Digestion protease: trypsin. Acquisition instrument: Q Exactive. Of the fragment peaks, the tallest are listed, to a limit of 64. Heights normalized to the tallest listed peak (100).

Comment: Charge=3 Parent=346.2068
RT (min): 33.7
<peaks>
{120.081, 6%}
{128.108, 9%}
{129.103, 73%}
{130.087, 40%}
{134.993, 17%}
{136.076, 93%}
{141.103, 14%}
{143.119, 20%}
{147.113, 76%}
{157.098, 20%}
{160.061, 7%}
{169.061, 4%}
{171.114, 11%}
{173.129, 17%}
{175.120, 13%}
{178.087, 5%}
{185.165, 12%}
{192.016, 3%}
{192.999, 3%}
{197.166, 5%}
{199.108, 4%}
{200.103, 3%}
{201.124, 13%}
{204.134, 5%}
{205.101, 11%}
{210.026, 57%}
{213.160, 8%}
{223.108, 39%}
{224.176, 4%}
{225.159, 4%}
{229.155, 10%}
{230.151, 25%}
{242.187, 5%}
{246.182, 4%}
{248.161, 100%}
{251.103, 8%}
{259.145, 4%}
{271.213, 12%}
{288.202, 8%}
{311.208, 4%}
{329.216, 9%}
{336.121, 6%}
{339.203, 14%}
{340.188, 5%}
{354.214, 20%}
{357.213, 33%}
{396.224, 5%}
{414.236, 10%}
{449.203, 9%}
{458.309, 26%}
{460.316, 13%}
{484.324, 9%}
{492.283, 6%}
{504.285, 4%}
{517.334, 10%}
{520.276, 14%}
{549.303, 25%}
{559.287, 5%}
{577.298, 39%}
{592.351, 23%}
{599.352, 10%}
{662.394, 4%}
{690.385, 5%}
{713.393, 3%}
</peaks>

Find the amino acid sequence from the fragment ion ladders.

The precursor ion (m/z 346.2068, charge 3+) has a neutral mass of 1035.599 Da.

For the y series, read from the C-terminus and start from water plus a proton (19.018):
y1 147.113: +128.095 = K
y2 248.161: +101.048 = T
y4 460.316: +212.155 = a gap, perhaps L/I + V
y5 517.334: +57.018 = G
From the last y ion to the intact peptide (MH+): 519.27 = an unread stretch

b series, N-terminal residue first, counted from a proton (1.007):
b2 242.187: +241.180 = a gap, perhaps K + L/I
b3 357.213: +115.026 = D
b4 520.276: +163.063 = Y
b5 577.298: +57.022 = G
b6 690.385: +113.087 = L/I
Beyond the last b ion, up to the whole peptide (MH+, less water): 328.21 = an unread stretch

The complement of y 248.161 lies 99.07 from b 690.385: V

Sequence with mass gaps: [241.180]DYGLVTK. Any L could be I.

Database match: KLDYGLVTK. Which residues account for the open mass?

KL weighs 241.179, for the gap of 241.180.
Total: 1035.596 Da calculated, 1035.599 Da from the precursor.

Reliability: 99%
Peaks accounted for: y_1-H2O = 129.103; y_1-NH3 = 130.087; imm Y = 136.076; internal-GL-CO = 143.119; y_1 = 147.113; internal-GL = 171.114; internal-VT-CO = 173.129; internal-LV-CO = 185.165; internal-VT = 201.124; internal-LV = 213.160; b_2-H2O = 224.176; b_2-NH3 = 225.159; y_2-H2O = 230.151; b_2 = 242.187; y_2 = 248.161; a_3 = 329.216; internal-DYG = 336.121; b_3-H2O = 339.203; b_3-NH3 = 340.188; b_3 = 357.213; internal-LDYG = 449.203; y_4 = 460.316; a_4 = 492.283; y_5 = 517.334; b_4 = 520.276; a_5 = 549.303; b_5-H2O = 559.287; b_5 = 577.298; y_6-H2O = 662.394; b_6 = 690.385